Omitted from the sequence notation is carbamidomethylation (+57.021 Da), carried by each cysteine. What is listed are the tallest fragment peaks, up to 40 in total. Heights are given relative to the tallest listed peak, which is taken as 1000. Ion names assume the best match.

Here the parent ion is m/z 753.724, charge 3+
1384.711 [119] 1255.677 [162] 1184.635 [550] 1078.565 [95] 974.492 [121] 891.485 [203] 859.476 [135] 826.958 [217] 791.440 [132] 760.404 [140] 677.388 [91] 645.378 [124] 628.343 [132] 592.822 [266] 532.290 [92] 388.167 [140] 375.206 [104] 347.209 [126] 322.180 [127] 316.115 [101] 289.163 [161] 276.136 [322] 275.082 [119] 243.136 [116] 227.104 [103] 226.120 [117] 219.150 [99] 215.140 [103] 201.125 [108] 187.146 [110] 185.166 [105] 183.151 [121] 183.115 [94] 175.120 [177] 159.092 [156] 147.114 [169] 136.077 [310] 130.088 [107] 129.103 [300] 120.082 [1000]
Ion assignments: 175.120: y(1), 289.163: y(3), 532.290: y(5), 645.378: y(6), 760.404: y(7), 859.476: y(8), 974.492: y(9), 1184.635: y(11), 592.822: y(11)²⁺, 1255.677: y(12), 628.343: y(12)²⁺, 1384.711: y(13), 276.136: b(3), 375.206: b(4), 347.209: a(4), 215.140: int LE-CO, 243.136: int LE, 275.082: int NC, 388.167: int LNC, 120.082: imm(F)
Ranking:
  AGFVLNCLEAPLDVDIKDGGR, confident, 99%
Molecular formula: C98H159N27O32S
Theoretical neutral mass: 2258.1365 Da
Explained intensity: 59%
Observed mass: 2258.150 Da

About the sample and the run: Species sampled: Arabidopsis thaliana. Digestion was done with trypsin. The instrument used was Q Exactive.